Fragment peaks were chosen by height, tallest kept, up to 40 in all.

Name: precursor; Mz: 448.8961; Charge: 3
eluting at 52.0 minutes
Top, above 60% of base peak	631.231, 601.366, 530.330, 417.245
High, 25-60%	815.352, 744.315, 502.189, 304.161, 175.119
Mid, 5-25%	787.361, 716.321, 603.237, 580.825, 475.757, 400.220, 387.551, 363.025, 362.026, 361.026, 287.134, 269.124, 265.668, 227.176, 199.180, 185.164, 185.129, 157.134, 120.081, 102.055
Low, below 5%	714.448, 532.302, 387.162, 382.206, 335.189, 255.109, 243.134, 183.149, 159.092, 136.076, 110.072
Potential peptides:
1. DRDDELAILER (prob. 99%)
PTMs: none
Chemical formula: C55H93N17O22
Precursor mass error: -1.2 ppm
Share of listed intensity explained: 87%
Bond coverage: 8 of 10
Source protein: DNA-directed RNA polymerase subunit beta (rpoB, A1B015)
Measured neutral mass: 1343.666 Da
Stretches of unproven order: D1-D3
What each peak is:
m/z 175.119: y1
m/z 304.161: y2
m/z 417.245: y3
m/z 530.330: y4
m/z 265.668: y4²⁺
m/z 601.366: y5
m/z 714.448: y6
m/z 387.162: b3
m/z 502.189: b4
m/z 631.231: b5
m/z 744.315: b6
m/z 815.352: b7
m/z 287.134: y2-NH3
m/z 400.220: y3-NH3
m/z 255.109: b2-NH3
m/z 603.237: a5
m/z 716.321: a6
m/z 787.361: a7
m/z 157.134: LA-CO internal
m/z 185.129: LA internal
m/z 199.180: IL-CO internal
m/z 227.176: IL internal
m/z 243.134: EL internal
m/z 102.055: imm E

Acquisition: Sample: Paracoccus denitrificans SD1. Conditions of this sample: material: cells. Peptides were generated by digestion with trypsin. Instrument: Orbitrap Exploris 480, HCD.